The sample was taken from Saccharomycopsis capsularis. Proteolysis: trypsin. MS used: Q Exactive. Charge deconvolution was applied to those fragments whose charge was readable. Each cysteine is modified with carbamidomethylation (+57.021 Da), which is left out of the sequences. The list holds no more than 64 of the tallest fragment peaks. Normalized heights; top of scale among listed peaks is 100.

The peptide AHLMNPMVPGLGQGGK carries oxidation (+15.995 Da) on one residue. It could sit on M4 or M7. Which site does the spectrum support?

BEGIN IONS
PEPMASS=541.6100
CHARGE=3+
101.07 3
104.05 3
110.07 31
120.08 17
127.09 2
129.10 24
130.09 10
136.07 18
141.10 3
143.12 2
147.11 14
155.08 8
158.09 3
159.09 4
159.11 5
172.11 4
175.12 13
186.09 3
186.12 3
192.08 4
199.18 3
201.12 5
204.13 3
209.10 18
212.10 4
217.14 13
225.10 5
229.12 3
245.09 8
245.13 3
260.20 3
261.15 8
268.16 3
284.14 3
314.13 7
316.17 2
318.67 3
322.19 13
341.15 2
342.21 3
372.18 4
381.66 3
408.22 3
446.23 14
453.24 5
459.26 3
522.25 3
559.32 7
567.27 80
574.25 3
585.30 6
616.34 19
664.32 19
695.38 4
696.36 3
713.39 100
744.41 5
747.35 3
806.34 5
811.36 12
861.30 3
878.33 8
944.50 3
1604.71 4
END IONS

Site = M7; peptide = AHLMNPM[Oxidation]VPGLGQGGK. It is M7, and not M4, that fits b5^2+ at 284.14, b5 at 567.27 and b6 at 664.32.

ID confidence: secure, 99%
Fragment ions:
y1 +K	147.11
y2 +G	204.13
y3 +G	261.15
y5 +GQ	446.23
y6 +L	559.32
y7 +G	616.34
y8 +P	713.39
b2 +AH	209.10
b3 +L	322.19
b5 +MN	567.27
b5^2+	284.14
b6 +P	664.32
b7 +M[Oxidation]	811.36
y1-H2O	129.10
y1-NH3	130.09
y2-H2O	186.12
y4-NH3	372.18
y8-NH3	696.36
b7-CH4SO	747.35
int(PG-CO)	127.09
int(PG)	155.08
int(GQ-CO)	158.09
int(GQ)	186.09
int(NP)	212.10
int(LM-CO)	217.14
int(PM[Oxidation])	245.09
int(LM)	245.13
int(PGL)	268.16
Q immonium	101.07
M immonium	104.05
H immonium	110.07